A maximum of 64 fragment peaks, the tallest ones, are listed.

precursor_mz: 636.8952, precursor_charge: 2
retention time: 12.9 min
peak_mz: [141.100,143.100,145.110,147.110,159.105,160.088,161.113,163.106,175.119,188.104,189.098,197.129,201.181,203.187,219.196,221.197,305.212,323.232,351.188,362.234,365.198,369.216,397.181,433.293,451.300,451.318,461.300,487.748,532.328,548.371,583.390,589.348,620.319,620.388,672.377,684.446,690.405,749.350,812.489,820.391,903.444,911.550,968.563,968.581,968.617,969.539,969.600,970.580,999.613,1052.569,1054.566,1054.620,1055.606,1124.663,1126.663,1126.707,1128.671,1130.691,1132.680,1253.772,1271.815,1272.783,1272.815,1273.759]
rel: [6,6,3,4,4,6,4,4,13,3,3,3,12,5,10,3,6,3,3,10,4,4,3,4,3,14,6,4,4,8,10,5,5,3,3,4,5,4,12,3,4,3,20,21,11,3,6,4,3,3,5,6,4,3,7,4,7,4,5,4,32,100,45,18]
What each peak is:
- y1, 175.12
- y5, 583.39
- y6, 684.45
- y7, 812.49
- y8, 911.55
- b1, 362.23
- b2, 461.30
- b4, 690.41
- b7, 999.61
- precursor, 1272.78
- whole tag, 305.21
Possible peptides:
- (itraq8)-GVQTPVIVR | highly likely
Mods: an iTRAQ 8-plex tag on the N-terminus
Formula: C50[13C]7H101N16[15N]O15
Calculated monoisotopic mass: 1271.7868 Da
Matched intensity: 32%
Cleavages seen: 6 of 8
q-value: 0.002
Protein: Catalase (Ahy_A08g037744, A0A445BRP0)
Residues: 94-102
Termini: one end was not made by the enzyme
Stretches of unproven order: P5-I7

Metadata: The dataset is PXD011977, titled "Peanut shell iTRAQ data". Taxonomy: Arachis hypogaea. Sample details: run type: fraction series; material: shell; extract: high-pH reversed-phase peptide fraction; itraq channels: mixed treatment conditions. Protein digestion was performed with trypsin. Mass spectrometer: TripleTOF 5600.